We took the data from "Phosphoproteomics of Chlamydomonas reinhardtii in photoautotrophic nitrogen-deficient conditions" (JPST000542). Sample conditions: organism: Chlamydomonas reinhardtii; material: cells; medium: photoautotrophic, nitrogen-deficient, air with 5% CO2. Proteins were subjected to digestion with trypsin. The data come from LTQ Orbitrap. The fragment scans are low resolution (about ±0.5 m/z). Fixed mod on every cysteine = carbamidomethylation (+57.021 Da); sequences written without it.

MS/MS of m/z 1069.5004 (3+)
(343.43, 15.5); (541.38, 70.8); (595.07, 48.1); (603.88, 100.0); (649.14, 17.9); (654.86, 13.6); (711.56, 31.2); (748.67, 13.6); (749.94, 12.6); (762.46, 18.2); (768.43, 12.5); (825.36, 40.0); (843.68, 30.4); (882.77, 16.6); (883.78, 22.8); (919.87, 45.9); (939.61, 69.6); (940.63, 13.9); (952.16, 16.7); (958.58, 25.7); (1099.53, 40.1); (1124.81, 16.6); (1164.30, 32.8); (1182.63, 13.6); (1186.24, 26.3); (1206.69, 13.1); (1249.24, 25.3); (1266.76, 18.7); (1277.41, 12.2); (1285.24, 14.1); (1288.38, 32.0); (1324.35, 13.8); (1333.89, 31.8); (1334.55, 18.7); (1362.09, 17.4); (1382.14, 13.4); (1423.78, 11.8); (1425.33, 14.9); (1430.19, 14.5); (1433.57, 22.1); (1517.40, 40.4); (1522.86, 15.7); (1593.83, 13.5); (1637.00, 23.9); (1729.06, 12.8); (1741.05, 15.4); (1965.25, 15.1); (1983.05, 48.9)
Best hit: [Gln->pyro-Glu]-QQILTALEEDS[Phospho]DDDGPPIGPIGGGGGLPTPAR, probability 0.75; [Gln->pyro-Glu]-QQILT[Phospho]ALEEDSDDDGPPIGPIGGGGGLPTPAR, probability 0.20
Precursor neutral mass: 3205.479 Da
Fragment matches, taking the likeliest candidate:
343.43: y3
541.38: y5
603.88: y14^2
654.86: b12-H3PO4^2
711.56: y7
748.67: y17-H2O^2
768.43: y8
825.36: y9
843.68: y19^2
882.77: y10
939.61: y11
940.63: y11+i
952.16: b18-H3PO4^2
958.58: y21^2
1099.53: y23^2
1164.30: y24^2
1182.63: b23-H2O^2
1206.69: y14
1277.41: b26^2
1333.89: b27^2
1382.14: b28^2
1423.78: b13-H3PO4 or b29-H2O^2